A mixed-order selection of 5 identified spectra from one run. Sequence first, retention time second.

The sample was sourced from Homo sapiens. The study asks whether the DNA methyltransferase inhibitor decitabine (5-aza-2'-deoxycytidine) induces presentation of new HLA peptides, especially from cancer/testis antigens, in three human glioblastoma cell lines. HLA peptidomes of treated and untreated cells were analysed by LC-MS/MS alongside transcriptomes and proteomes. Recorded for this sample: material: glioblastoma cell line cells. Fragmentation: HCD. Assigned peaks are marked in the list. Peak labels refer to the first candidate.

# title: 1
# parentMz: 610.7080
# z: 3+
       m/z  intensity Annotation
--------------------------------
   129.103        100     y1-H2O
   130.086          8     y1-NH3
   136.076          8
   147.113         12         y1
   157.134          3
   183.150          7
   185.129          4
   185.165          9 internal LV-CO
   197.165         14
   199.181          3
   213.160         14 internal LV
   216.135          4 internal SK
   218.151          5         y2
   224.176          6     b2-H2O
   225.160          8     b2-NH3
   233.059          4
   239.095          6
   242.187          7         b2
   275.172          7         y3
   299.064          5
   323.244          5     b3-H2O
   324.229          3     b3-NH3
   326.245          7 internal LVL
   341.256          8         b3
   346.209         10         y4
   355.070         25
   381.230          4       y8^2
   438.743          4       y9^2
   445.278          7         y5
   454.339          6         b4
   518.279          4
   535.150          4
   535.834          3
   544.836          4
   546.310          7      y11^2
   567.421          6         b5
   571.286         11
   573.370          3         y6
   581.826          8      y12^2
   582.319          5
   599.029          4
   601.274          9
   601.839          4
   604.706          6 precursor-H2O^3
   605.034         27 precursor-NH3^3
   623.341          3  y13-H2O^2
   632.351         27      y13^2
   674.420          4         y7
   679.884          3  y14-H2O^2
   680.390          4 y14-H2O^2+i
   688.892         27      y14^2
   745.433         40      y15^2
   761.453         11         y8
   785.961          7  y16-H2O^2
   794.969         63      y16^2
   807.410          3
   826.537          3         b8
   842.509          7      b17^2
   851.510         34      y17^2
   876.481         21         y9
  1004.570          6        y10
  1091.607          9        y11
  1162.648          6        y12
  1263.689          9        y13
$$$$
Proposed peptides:
1) KLVLLTASKDSTKVAGAK [99%]
RT: 82.9 min

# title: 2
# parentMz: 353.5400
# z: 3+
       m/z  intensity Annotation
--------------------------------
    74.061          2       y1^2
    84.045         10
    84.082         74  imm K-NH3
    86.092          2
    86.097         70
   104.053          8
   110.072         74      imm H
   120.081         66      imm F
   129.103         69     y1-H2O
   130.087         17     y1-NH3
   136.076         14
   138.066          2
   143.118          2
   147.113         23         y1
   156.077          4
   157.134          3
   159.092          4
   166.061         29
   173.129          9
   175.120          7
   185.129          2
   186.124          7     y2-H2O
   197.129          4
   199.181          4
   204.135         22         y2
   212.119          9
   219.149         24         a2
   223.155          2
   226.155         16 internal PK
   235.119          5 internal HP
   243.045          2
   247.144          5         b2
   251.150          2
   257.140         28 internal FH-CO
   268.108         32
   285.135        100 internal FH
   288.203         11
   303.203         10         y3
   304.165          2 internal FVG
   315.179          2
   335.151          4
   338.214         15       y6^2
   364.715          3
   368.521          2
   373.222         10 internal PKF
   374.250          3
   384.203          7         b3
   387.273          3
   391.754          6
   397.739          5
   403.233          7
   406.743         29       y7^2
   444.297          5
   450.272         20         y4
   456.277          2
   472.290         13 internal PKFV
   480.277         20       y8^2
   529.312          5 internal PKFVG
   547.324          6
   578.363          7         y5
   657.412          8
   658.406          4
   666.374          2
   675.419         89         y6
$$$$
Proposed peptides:
1) VFHPKFVGK [90%]
RT: 85.3 min

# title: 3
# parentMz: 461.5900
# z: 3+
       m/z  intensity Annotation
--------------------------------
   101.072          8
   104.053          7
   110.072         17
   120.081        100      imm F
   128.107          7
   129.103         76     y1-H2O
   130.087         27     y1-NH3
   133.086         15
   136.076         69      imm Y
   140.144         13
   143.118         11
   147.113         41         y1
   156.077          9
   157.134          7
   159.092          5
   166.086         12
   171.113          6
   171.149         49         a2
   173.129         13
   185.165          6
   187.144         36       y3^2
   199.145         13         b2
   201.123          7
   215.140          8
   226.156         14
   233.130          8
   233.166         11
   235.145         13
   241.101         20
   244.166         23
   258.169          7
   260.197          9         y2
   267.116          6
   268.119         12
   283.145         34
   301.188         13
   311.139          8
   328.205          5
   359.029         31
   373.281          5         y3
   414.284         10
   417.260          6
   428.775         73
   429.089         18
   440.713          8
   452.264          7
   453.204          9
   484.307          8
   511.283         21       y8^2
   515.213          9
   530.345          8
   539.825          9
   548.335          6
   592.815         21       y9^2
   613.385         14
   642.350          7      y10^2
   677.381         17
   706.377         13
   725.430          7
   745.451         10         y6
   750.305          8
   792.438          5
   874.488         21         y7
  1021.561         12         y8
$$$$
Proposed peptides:
1) VVYFEEKDLLK [99%]
RT: 121.4 min

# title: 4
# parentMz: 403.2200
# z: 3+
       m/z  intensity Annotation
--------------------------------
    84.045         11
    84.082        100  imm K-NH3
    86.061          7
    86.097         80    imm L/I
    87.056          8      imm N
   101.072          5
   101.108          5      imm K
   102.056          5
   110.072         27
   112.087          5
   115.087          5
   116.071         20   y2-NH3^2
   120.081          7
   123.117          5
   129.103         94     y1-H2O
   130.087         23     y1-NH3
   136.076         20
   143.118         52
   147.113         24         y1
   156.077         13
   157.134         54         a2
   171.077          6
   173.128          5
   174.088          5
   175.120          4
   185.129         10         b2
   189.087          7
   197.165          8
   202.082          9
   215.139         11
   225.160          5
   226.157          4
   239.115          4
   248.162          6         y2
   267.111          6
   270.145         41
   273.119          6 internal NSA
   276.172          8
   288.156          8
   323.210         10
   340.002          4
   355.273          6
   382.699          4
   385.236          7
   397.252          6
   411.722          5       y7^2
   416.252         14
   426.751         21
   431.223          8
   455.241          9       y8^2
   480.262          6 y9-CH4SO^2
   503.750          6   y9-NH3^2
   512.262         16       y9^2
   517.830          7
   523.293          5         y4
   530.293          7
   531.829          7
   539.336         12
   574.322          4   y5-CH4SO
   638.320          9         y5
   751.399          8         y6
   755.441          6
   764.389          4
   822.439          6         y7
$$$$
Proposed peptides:
1) ALNSAIDKM[Oxidation]TK [90%]
RT: 62.1 min

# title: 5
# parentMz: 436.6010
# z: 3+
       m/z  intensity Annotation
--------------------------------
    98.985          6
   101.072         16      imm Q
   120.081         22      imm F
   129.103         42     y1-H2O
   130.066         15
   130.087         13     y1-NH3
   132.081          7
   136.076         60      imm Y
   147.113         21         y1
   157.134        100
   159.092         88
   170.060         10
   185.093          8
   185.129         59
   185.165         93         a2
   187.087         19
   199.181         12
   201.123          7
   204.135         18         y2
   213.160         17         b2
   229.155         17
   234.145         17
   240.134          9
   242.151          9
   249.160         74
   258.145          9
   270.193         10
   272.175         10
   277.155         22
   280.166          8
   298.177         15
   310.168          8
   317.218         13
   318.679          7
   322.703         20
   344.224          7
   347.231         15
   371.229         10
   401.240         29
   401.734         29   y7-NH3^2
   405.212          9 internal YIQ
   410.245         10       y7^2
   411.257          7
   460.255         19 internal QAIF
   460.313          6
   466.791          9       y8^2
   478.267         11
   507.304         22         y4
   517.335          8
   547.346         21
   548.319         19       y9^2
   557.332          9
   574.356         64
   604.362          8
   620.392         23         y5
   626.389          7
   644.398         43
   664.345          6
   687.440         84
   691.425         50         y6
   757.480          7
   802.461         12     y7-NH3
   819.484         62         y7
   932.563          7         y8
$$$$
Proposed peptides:
1) VIYIQAIFRGK [99%]
RT: 135.2 min